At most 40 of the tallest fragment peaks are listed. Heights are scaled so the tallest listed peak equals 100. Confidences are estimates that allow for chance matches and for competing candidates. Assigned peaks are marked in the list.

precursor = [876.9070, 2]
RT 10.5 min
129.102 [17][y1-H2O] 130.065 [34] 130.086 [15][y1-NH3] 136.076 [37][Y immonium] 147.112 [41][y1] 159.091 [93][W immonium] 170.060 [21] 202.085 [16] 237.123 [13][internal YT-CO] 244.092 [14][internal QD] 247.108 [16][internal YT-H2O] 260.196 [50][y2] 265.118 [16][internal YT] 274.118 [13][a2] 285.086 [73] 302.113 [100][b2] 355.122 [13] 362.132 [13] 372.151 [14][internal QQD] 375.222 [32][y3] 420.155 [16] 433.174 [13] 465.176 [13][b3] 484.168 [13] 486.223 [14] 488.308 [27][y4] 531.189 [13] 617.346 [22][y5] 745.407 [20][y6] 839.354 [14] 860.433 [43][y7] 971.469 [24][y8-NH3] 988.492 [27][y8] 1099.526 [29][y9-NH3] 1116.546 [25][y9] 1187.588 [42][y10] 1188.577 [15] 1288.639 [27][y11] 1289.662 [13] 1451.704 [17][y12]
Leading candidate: WDYTAQQDQELDIK (0.99)
Mods: none | Monoisotopic mass: 1751.8002 Da | Share of listed intensity explained: 74% | Observed mass: 1751.799 Da

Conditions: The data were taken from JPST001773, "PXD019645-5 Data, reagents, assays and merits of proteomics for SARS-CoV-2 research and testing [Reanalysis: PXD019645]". The proteins were cleaved with trypsin. What were the spectra measured on? Orbitrap Fusion Lumos.